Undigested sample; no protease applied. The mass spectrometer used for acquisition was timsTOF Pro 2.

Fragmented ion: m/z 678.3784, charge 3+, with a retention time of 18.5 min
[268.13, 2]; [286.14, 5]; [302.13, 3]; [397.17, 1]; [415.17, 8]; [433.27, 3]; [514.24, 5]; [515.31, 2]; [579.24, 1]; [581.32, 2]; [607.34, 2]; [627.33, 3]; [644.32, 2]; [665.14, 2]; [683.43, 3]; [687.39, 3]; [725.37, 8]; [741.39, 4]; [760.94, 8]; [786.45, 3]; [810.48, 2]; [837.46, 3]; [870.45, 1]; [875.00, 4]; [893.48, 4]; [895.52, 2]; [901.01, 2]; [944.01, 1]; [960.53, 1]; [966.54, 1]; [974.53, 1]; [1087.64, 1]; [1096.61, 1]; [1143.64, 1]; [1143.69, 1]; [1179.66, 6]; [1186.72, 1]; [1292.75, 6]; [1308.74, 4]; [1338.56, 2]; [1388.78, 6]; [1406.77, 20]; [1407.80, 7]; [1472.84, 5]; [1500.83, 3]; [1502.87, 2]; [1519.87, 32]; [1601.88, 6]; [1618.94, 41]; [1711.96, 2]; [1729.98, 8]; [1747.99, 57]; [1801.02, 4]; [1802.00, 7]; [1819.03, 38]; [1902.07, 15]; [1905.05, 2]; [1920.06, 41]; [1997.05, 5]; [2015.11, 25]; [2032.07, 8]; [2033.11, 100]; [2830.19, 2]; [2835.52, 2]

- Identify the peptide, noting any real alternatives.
  (ac)-ATAEVLNIGRKLYEGKTK
ID confidence: 0.99

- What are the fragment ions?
  m/z 268.13: b3-H2O
m/z 286.14: b3
m/z 302.13: int. TAE
m/z 397.17: b4-H2O
m/z 415.17: b4
m/z 433.27: y4
m/z 514.24: b5
m/z 581.32: y10-H2O^2
m/z 627.33: b6
m/z 725.37: y6
m/z 893.48: b16^2
m/z 901.01: y16-H2O^2
m/z 944.01: b17^2
m/z 960.53: y17^2
m/z 966.54: y8
m/z 1179.66: y10
m/z 1292.75: y11
m/z 1308.74: b12
m/z 1388.78: y12-H2O
m/z 1406.77: y12
m/z 1502.87: y13-NH3
m/z 1519.87: y13
m/z 1601.88: y14-NH3
m/z 1618.94: y14
m/z 1729.98: y15-H2O
m/z 1747.99: y15
m/z 1801.02: y16-H2O
m/z 1802.00: y16-NH3
m/z 1819.03: y16
m/z 1902.07: y17-H2O
m/z 1920.06: y17
m/z 2033.11: p